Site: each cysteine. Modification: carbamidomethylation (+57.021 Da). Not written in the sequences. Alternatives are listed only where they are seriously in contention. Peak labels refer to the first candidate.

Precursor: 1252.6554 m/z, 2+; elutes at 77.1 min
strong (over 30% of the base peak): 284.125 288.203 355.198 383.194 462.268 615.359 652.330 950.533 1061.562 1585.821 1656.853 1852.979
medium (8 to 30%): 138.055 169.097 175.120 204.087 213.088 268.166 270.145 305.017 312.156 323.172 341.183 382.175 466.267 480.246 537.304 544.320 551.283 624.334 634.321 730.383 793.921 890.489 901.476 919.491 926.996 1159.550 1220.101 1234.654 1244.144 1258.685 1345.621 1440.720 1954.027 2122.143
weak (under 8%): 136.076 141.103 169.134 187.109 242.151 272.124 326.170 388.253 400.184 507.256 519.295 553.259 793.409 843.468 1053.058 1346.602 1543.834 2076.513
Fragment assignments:
141.103  a2
169.097  b2
175.120  y1
213.088  PD internal
242.151  LQ internal
268.166  VPA internal
270.145  PAT internal
284.125  b3
312.156  PDV internal
355.198  a4
383.194  b4
466.267  PATPV internal
480.246  b5
537.304  PATPVA internal
544.320  y4
551.283  b6
615.359  y5
624.334  a7
634.321  b7-H2O
652.330  b7
730.383  y6
793.409  y14 2+
843.468  y7
901.476  b10-H2O
919.491  b10
926.996  y17 2+
1053.058  y20-NH3 2+
1061.562  y20 2+
1244.144  parent-NH3 2+
1258.685  y11
1585.821  y14
1656.853  y15
1852.979  y17
1954.027  y18
What it could be:
1) APDVPATPVAPTESQTVLDALQQR (confidence 0.99)
PTMs: none
Formula: C108H178N30O38
Calculated mass: 2503.2918 Da
Precursor error: +1.8 ppm
Share of listed intensity explained: 67%
Bonds covered: 14 of 23
Organism: Homo sapiens
Stretches of unproven order: A1-P2, P8-V9, P11-E13, S14-V17, L21-Q23

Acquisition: The sample was obtained from Homo sapiens. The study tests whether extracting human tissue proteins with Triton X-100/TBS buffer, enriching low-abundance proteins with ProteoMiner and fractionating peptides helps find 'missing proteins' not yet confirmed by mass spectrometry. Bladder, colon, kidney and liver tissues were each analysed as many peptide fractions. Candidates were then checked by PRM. Sample conditions: material: kidney tissue; method: LC-MS/MS, Q Exactive HF. Fragmentation mode: HCD.